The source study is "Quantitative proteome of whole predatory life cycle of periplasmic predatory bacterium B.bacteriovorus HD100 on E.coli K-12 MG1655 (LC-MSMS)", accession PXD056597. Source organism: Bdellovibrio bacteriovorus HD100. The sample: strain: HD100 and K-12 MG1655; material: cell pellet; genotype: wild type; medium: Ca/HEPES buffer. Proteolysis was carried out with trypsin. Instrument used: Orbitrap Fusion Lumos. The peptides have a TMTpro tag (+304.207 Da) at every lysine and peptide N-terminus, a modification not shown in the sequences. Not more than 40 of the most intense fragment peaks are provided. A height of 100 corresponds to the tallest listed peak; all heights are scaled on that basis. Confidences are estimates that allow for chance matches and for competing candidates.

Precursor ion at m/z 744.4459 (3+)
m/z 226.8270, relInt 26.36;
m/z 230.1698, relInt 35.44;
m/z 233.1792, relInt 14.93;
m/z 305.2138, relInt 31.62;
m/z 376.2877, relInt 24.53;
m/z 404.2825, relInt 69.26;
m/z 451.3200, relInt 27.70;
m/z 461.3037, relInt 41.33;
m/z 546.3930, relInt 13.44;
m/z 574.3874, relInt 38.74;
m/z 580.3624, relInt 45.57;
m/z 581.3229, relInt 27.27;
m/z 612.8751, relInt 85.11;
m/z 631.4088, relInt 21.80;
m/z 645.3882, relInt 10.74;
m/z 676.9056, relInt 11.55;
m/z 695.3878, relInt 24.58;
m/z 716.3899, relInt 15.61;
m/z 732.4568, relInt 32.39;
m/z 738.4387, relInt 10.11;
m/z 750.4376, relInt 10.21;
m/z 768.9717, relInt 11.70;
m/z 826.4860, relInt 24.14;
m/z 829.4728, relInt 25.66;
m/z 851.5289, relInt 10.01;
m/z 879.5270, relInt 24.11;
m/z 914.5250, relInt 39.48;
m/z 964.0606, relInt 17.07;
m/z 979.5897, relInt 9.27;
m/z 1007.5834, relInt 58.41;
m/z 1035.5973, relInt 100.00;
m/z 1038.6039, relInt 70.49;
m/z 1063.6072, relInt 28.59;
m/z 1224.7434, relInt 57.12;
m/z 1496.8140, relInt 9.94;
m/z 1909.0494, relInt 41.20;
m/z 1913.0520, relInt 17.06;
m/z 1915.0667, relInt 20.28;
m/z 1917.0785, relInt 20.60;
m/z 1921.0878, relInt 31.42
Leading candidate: VGIGTFQPKDEK
Probability correct: 99%
Mass error: +0.7 ppm | Cleavages seen: 10 of 11 | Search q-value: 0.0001 | Protein match: Serine protein kinase (prkA, Q6MR70) | Precursor neutral mass: 2230.316 Da
Peak annotations:
305.2138	whole tag
376.2877	a1
404.2825	b1
451.3200	y1
461.3037	b2
546.3930	a3
574.3874	b3
580.3624	y2
612.8751	y5^2
631.4088	b4
645.3882	int(PKD)
676.9056	y6^2
695.3878	y3
732.4568	b5
738.4387	p-18^3
750.4376	y7^2
768.9717	b9^2
826.4860	b10^2
829.4728	y9^2
851.5289	a6
879.5270	b6
914.5250	y11^2
979.5897	a7
1007.5834	b7
1224.7434	y5